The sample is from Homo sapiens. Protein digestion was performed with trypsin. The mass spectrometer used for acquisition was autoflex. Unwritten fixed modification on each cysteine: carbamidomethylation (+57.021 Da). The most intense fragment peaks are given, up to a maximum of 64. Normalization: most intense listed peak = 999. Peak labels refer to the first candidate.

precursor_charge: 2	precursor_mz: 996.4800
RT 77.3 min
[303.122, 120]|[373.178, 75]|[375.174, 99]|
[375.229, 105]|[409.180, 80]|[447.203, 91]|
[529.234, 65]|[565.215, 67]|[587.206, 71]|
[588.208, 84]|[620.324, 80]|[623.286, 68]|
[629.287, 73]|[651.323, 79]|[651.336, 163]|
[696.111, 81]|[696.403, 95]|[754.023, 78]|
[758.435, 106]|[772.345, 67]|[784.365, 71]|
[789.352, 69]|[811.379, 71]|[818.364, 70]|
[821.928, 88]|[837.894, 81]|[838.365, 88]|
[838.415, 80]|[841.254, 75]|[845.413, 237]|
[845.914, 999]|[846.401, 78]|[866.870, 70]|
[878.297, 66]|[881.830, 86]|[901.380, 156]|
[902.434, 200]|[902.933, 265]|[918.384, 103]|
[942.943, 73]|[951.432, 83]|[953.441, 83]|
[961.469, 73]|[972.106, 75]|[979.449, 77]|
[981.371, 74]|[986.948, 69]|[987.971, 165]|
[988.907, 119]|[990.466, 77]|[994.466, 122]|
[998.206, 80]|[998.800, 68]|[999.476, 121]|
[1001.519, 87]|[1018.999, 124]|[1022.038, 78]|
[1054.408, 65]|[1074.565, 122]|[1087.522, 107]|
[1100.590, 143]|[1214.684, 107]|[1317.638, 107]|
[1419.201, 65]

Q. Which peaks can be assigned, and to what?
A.
375.229 y(3)+
651.336 y(5)+
961.469 y(7)+
1074.565 y(8)+
1317.638 y(10)+
845.413 y(13)++
902.434 y(14)++
303.122 b(3)+
789.352 b(7)+
918.384 b(8)+
901.380 b(8)-NH3+
987.971 precursor-NH3++
902.933 y(14)++ 13C

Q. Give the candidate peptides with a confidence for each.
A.
* TSNPQFNEIFYFEVTR 0.99

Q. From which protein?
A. Ras GTPase-activating protein 2 (RASA2, Q15283), residues 216 to 231.